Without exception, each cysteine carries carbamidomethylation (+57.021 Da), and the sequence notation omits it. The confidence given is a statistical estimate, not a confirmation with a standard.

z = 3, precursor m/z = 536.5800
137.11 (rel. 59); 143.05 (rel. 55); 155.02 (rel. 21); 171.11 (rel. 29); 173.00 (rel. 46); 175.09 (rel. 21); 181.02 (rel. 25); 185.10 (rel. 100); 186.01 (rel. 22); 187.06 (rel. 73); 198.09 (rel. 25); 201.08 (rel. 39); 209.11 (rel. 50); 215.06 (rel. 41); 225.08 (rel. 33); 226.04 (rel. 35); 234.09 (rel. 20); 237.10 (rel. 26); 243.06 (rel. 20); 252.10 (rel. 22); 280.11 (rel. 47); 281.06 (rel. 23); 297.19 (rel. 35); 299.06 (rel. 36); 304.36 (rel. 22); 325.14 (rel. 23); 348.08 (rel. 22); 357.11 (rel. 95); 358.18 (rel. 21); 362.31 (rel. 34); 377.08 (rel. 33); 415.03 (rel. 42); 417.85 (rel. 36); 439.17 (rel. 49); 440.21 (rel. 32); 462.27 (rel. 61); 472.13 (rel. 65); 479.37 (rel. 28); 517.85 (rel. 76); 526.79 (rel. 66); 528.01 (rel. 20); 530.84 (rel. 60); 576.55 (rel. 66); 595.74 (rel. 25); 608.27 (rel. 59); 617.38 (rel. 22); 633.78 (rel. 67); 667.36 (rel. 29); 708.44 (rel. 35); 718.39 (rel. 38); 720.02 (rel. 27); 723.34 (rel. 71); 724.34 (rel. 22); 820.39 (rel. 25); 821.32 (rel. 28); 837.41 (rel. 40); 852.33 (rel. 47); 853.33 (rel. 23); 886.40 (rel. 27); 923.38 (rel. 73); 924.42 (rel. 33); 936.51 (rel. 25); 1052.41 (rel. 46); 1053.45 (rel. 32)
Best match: QNVDVEAEDK(+8.01)DGDR(+10.01)
Posterior probability: 99%
Chemical formula: C50[13C]12H100N14[15N]6O29
Mass error: -0.5 ppm
Bond coverage: 11 of 13
From protein: E3 ubiquitin-protein ligase MIB1 (MIB1, Q86YT6)
Protein positions: 486-499
Protein's organism: Homo sapiens
Residues whose order the peaks leave open: Q1-N2, G12-D13
Labelled peaks: y1 185.10 | y3 357.11 | y8 923.38 | y6 723.34 | y11++ 633.78 | y10++ 576.55 | y9++ 526.79 | y4 472.13 | y8++ 462.27 | prec-H2O+++ 530.84 | y5 608.27 | b4-H2O 439.17 | y7 852.33 | y9 1052.41 | a2 215.06 | y6++ 362.31 | b2-H2O 225.08 | y8 M+1 924.42 | y9 M+1 1053.45 | y4++ 237.10 | b3-NH3 325.14 | y7 M+1 853.33 | y6 M+1 724.34 | b11-H2O++ 617.38 | y3 M+1 358.18 | b2 243.06

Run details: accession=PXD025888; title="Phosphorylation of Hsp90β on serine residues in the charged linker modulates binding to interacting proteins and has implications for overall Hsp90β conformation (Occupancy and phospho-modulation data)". This sample is of Homo sapiens origin. Recorded on Orbitrap Fusion. MS2 resolution: low (0.5 m/z tolerance).